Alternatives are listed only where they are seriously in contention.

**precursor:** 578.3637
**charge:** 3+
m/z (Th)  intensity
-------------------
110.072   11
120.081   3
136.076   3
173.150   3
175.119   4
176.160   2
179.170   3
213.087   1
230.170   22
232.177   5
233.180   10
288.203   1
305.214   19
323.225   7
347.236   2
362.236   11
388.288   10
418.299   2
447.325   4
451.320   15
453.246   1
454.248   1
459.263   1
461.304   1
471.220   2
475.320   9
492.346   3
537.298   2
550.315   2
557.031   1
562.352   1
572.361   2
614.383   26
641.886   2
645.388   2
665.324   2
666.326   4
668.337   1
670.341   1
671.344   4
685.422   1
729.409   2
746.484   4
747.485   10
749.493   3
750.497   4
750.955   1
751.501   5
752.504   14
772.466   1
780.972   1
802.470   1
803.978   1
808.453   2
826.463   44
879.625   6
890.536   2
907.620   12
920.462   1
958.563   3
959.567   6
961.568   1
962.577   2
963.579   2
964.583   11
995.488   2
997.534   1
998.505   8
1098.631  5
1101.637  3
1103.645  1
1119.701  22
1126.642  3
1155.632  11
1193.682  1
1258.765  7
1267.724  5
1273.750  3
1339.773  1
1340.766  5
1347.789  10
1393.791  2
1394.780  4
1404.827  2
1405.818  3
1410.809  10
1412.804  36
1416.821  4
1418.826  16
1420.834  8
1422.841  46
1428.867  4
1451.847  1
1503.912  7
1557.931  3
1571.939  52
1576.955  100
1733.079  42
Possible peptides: {"(tmtpro)-GIK(tmtpro)PDYK(tmtpro)": "99%"}
Calculated monoisotopic mass: 1732.0705 Da; Precursor error: -0.7 ppm; Source protein: Splicing factor, arginine/serine-rich 15 isoform X1 (SCAF4, A0A9F2KUN2); Taxon: Python bivittatus
Peak assignments: 451.320 (y1 +K(tmtpro)) | 614.383 (y2 +Y) | 729.409 (y3 +D) | 826.463 (y4 +P) | 1258.765 (y5 +K(tmtpro)) | 362.236 (b1 +(tmtpro)-G) | 475.320 (b2 +I) | 907.620 (b3 +K(tmtpro)) | 1119.701 (b5 +PD) | 641.886 (b6 2+ +Y) | 808.453 (y4-H2O) | 447.325 (a2) | 879.625 (a3) | 572.361 (precursor-H2O 3+) | 1733.079 (precursor) | 645.388 (int(K(tmtpro)PD)) | 136.076 (immonium Y) | 305.214 (tag ion)

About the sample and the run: The sample was sourced from Python bivittatus. Sample conditions: material: heart ventricle tissue; mixed: pooled feeding timepoints (TMT multiplex). Digest: trypsin. The instrument used was Q Exactive HF-X. Peaks come from MaxQuant's processed lists, in which most multiply charged fragments are given as 1+.